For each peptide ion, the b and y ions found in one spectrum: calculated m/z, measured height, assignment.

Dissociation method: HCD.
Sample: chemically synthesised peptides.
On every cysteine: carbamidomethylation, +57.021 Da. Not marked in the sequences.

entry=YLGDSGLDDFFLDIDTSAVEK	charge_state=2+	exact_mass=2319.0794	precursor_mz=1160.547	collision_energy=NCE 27
147.113 Th / 132 = y1
276.155 Th / 283 = y2
277.155 Th / 339 = b2
334.176 Th / 113 = b3
375.224 Th / 264 = y3
446.261 Th / 226 = y4
449.203 Th / 264 = b4
533.293 Th / 302 = y5
536.235 Th / 94 = b5
593.257 Th / 170 = b6
634.341 Th / 434 = y6
706.341 Th / 207 = b7
749.368 Th / 716 = y7
750.367 Th / 113 = y13(2+)
821.368 Th / 170 = b8
862.452 Th / 528 = y8
936.395 Th / 264 = b9
977.479 Th / 999 = y9
1022.473 Th / 207 = y19(2+)
1079.015 Th / 113 = y20(2+)
1083.463 Th / 170 = b10
1090.563 Th / 905 = y10
1230.531 Th / 113 = b11
1237.631 Th / 923 = y11
1343.615 Th / 94 = b12
1384.699 Th / 415 = y12
1458.642 Th / 113 = b13
1499.726 Th / 396 = y13
1614.753 Th / 735 = y14
1727.837 Th / 113 = y15
1784.859 Th / 226 = y16
1871.891 Th / 132 = y17

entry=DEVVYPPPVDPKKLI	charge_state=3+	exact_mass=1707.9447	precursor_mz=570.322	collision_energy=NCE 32
132.102 Th / 40 = y1
245.077 Th / 939 = b2
245.186 Th / 70 = y2
299.718 Th / 50 = y5(2+)
344.145 Th / 509 = b3
373.281 Th / 50 = y3
443.214 Th / 100 = b4
455.292 Th / 100 = y8(2+)
503.818 Th / 490 = y9(2+)
552.345 Th / 999 = y10(2+)
598.429 Th / 160 = y5
633.876 Th / 130 = y11(2+)
713.456 Th / 10 = y6
909.577 Th / 80 = y8
1006.630 Th / 190 = y9
1103.682 Th / 50 = y10

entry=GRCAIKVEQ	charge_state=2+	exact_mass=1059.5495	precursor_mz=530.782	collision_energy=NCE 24
147.076 Th / 400 = y1
276.119 Th / 200 = y2
457.747 Th / 999 = b8(2+)
558.282 Th / 400 = b5
686.377 Th / 400 = b6
785.445 Th / 599 = b7
914.488 Th / 400 = b8

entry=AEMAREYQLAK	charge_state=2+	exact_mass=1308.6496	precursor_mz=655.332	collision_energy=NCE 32
147.113 Th / 639 = y1
201.087 Th / 320 = b2
218.150 Th / 669 = y2
331.234 Th / 210 = y3
332.127 Th / 40 = b3
403.165 Th / 30 = b4
426.189 Th / 60 = b7(2+)
459.293 Th / 50 = y4
489.772 Th / 20 = y8(2+)
490.219 Th / 270 = b8(2+)
546.761 Th / 90 = b9(2+)
555.292 Th / 250 = y9(2+)
559.266 Th / 70 = b5
619.814 Th / 40 = y10(2+)
622.356 Th / 50 = y5
688.308 Th / 100 = b6
851.372 Th / 290 = b7
907.500 Th / 20 = y7
978.537 Th / 60 = y8
979.430 Th / 999 = b8
1092.514 Th / 579 = b9
1109.577 Th / 110 = y9
1163.551 Th / 490 = b10

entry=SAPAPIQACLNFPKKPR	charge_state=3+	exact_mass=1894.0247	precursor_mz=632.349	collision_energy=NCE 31
159.076 Th / 100 = b2
175.119 Th / 40 = y1
256.129 Th / 140 = b3
272.172 Th / 160 = y2
313.211 Th / 60 = y5(2+)
327.166 Th / 60 = b4
386.745 Th / 20 = y6(2+)
400.267 Th / 60 = y3
443.767 Th / 20 = y7(2+)
500.309 Th / 20 = y8(2+)
528.362 Th / 20 = y4
580.324 Th / 210 = y9(2+)
615.842 Th / 260 = y10(2+)
625.414 Th / 270 = y5
679.872 Th / 589 = y11(2+)
736.399 Th / 210 = b8
772.483 Th / 70 = y6
784.940 Th / 999 = y13(2+)
812.437 Th / 10 = b15(2+)
820.459 Th / 170 = y14(2+)
868.985 Th / 170 = y15(2+)
886.526 Th / 90 = y7
999.610 Th / 50 = y8
1159.641 Th / 80 = y9
1230.678 Th / 80 = y10
1358.736 Th / 50 = y11

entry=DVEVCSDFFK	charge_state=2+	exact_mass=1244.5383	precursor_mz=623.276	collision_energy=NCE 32
147.113 Th / 210 = y1
215.103 Th / 999 = b2
294.181 Th / 230 = y2
344.145 Th / 579 = b3
402.173 Th / 200 = y6(2+)
441.250 Th / 280 = y3
443.214 Th / 50 = b4
451.707 Th / 20 = y7(2+)
556.277 Th / 140 = y4
643.309 Th / 440 = y5
803.339 Th / 949 = y6
902.408 Th / 649 = y7
1031.450 Th / 659 = y8

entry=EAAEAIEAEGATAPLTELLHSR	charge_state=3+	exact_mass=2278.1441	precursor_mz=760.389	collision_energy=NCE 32
175.119 Th / 40 = y1
201.087 Th / 519 = b2
262.151 Th / 100 = y2
272.124 Th / 440 = b3
399.210 Th / 170 = y3
401.167 Th / 130 = b4
428.238 Th / 30 = y7(2+)
472.204 Th / 160 = b5
512.294 Th / 110 = y4
533.306 Th / 300 = y9(2+)
568.825 Th / 80 = y10(2+)
585.288 Th / 80 = b6
619.349 Th / 40 = y11(2+)
625.378 Th / 80 = y5
654.867 Th / 20 = y12(2+)
683.378 Th / 80 = y13(2+)
714.330 Th / 30 = b7
747.899 Th / 60 = y14(2+)
754.421 Th / 90 = y6
783.418 Th / 90 = y15(2+)
785.368 Th / 20 = b8
847.939 Th / 110 = y16(2+)
855.468 Th / 160 = y7
904.481 Th / 60 = y17(2+)
940.000 Th / 40 = y18(2+)
968.552 Th / 60 = y8
971.432 Th / 10 = b10
1004.521 Th / 20 = y19(2+)
1040.039 Th / 10 = y20(2+)
1065.605 Th / 999 = y9
1136.642 Th / 220 = y10
1237.690 Th / 200 = y11
1308.727 Th / 50 = y12
1365.749 Th / 110 = y13
1494.791 Th / 20 = y14
1565.828 Th / 20 = y15

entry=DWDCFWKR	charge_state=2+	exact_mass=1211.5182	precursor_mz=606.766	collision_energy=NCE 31
175.119 Th / 250 = y1
302.114 Th / 280 = b2
303.214 Th / 140 = y2
398.700 Th / 160 = y5(2+)
417.140 Th / 110 = b3
456.213 Th / 190 = y6(2+)
489.293 Th / 210 = y3
549.253 Th / 290 = y7(2+)
577.171 Th / 40 = b4
636.362 Th / 250 = y4
724.240 Th / 20 = b5
796.392 Th / 490 = y5
911.419 Th / 999 = y6

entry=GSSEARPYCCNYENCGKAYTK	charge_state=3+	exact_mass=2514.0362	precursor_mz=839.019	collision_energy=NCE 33
145.061 Th / 260 = b2
147.113 Th / 579 = y1
248.160 Th / 719 = y2
361.135 Th / 70 = b4
411.224 Th / 410 = y3
414.208 Th / 160 = y7(2+)
471.229 Th / 210 = y8(2+)
482.261 Th / 639 = y4
504.714 Th / 220 = b9(2+)
535.750 Th / 80 = y9(2+)
584.729 Th / 140 = b10(2+)
588.274 Th / 999 = b6
610.356 Th / 100 = y5
617.282 Th / 160 = y10(2+)
641.751 Th / 170 = b11(2+)
667.377 Th / 480 = y6
723.282 Th / 230 = b12(2+)
827.408 Th / 430 = y7
834.334 Th / 110 = y13(2+)
848.390 Th / 529 = b8
924.840 Th / 50 = b15(2+)
941.451 Th / 779 = y8
953.351 Th / 50 = b16(2+)
964.392 Th / 60 = y15(2+)
1008.420 Th / 300 = b9
1052.917 Th / 160 = b18(2+)
1070.494 Th / 709 = y9
1077.961 Th / 130 = y17(2+)
1134.449 Th / 130 = b19(2+)
1142.483 Th / 60 = y18(2+)
1168.451 Th / 220 = b10
1185.999 Th / 90 = y19(2+)
1233.557 Th / 250 = y10
1282.494 Th / 619 = b11
1347.600 Th / 100 = y11
1445.557 Th / 110 = b12
1574.600 Th / 100 = b13